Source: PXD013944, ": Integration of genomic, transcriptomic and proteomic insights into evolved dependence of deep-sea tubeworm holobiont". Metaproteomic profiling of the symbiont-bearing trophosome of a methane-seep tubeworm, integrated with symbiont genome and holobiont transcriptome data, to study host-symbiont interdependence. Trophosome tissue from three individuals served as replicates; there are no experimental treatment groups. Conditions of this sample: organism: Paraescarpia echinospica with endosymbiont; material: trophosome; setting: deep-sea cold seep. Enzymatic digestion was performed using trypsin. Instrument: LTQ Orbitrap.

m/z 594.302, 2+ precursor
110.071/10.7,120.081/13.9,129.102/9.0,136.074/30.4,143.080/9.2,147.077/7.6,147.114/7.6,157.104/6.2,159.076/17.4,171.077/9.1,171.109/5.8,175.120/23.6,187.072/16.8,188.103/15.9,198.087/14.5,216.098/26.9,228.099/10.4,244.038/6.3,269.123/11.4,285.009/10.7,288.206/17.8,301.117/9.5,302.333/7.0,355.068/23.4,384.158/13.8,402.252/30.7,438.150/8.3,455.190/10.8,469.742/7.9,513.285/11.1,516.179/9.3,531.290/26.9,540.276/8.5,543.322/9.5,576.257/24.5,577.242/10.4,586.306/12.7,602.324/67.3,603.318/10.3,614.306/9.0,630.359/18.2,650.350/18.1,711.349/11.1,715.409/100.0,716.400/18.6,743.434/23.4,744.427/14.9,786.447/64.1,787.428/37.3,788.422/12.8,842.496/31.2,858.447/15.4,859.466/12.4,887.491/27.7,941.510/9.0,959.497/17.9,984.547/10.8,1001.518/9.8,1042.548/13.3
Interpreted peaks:
mz,ion
159.076,a2
175.120,y1
187.072,b2
188.103,internal NT-CO
198.087,internal NT-H2O
216.098,internal NT
288.206,y2
301.117,b3
384.158,b4-H2O
402.252,y4
455.190,b5-H2O
513.285,y5-H2O
531.290,y5
602.324,y6
715.409,y7
786.447,y8
887.491,y9
1001.518,y10
Likeliest peptide: DANTALAEGGLR
Assignment confidence: 99%
Elemental formula: C48H82N16O19
Neutral mass: 1186.589 Da
Cleavage: one end was not made by the enzyme